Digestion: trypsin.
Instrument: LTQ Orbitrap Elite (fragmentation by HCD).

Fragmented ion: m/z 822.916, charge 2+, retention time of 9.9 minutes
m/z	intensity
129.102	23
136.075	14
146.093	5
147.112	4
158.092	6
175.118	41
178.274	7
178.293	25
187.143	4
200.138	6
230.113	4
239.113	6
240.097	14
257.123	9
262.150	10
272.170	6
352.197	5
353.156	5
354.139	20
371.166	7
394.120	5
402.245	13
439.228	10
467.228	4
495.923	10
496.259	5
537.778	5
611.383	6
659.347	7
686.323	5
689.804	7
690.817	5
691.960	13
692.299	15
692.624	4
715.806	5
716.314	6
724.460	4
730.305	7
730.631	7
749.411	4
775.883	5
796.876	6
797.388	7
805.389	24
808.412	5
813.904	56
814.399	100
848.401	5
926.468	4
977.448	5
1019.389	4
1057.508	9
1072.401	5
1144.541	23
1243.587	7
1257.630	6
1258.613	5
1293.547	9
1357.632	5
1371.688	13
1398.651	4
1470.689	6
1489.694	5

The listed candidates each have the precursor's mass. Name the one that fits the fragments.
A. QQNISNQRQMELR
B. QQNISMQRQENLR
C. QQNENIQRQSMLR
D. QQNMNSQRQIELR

Answer: B

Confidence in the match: 99%
Ions assigned:
ion	m/z
y1-NH3	158.092
y1	175.118
b2-H2O	239.113
b2-NH3	240.097
b2	257.123
b3-H2O	353.156
b3-NH3	354.139
b3	371.166
y3	402.245
b4-NH3	467.228
y8²⁺	537.778
y5	659.347
precursor-H2O²⁺	813.904
precursor-NH3²⁺	814.399
y7-NH3	926.468
y8-NH3	1057.508
y9-NH3	1144.541
b10	1243.587
y10-NH3	1257.630
b11	1357.632
y11-NH3	1371.688
b12	1470.689